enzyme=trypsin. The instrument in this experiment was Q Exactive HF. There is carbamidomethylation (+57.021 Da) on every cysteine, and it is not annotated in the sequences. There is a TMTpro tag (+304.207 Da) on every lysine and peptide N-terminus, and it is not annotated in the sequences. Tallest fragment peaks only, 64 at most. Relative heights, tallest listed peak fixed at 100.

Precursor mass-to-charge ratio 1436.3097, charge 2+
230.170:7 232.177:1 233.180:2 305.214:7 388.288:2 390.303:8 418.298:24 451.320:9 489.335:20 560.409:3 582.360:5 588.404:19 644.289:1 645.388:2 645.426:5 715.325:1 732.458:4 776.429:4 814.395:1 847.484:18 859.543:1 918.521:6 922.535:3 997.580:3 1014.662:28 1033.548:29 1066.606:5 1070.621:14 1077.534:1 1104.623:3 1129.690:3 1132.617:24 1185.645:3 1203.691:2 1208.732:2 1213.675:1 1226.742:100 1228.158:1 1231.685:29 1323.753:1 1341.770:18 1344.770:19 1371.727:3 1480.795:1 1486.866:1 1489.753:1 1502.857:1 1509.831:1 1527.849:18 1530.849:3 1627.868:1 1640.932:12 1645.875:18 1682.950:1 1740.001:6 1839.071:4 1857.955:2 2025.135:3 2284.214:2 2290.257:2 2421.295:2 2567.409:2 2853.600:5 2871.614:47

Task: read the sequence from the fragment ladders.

The neutral mass is 2870.605 Da for the 2+ precursor at m/z 1436.3097.

y-ion ladder, read starting at the C-terminus, from H2O plus a proton (19.018):
y1 451.320: +432.302 = K(+304.21)
y2 582.360: +131.040 = M
y3 1014.662: +432.302 = K(+304.21)
y4 1129.690: +115.028 = D
y5 1226.742: +97.052 = P
y6 1341.770: +115.028 = D
y7 1527.849: +186.079 = W
y8 1640.932: +113.083 = L/I
y9 1740.001: +99.069 = V
y10 1839.071: +99.070 = V
y? 2025.135: +186.064 = perhaps W, or A + D, or E + G (order unknown)
y? 2284.214: +259.079 = a stretch that the mass alone does not identify
Subtract the last y ion from the whole peptide (MH+): 587.40 = a stretch that the mass alone does not identify

Start at 1.007 (a proton) and follow the b series from the N-terminus:
b1 418.298: +417.291 = L/I with the terminal +304.21
b2 489.335: +71.037 = A
b3 588.404: +99.069 = V
b4 645.426: +57.022 = G
b5 732.458: +87.032 = S
b6 847.484: +115.026 = D
b7 918.521: +71.037 = A
b8 1033.548: +115.027 = D
b9 1132.617: +99.069 = V
b10 1231.685: +99.068 = V
b11 1344.770: +113.085 = L/I
b12 1530.849: +186.079 = W
b13 1645.875: +115.026 = D
b15 1857.955: +212.080 = perhaps D + P (order unknown)
b16 2290.257: +432.302 = K(+304.21)
b17 2421.295: +131.038 = M
The last b ion falls 432.31 short of MH+ minus water, which corresponds to K(+304.21)

So the match is IAVGSDADVVIWDPDKMK, and its mass works out to 2870.603 Da. The ladders do not distinguish L from I.

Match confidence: confident
Marked peaks:
ion	m/z
intact tag	305.214
a1	390.303
b1	418.298
y1	451.320
b2	489.335
a3	560.409
y2	582.360
b3	588.404
internal PDK	645.388
b4	645.426
b5	732.458
internal PDKM	776.429
b6	847.484
b7	918.521
y3	1014.662
b8	1033.548
a9	1104.623
y4	1129.690
b9	1132.617
a10	1203.691
y5-H2O	1208.732
b10-H2O	1213.675
y5	1226.742
b10	1231.685
y6-H2O	1323.753
y6	1341.770
b11	1344.770
a12	1502.857
y7-H2O	1509.831
y7	1527.849
b12	1530.849
b13-H2O	1627.868
y8	1640.932
b13	1645.875
y9	1740.001
y10	1839.071
b15	1857.955
y12	2025.135
y15	2284.214
b16	2290.257
b17	2421.295
prec	2871.614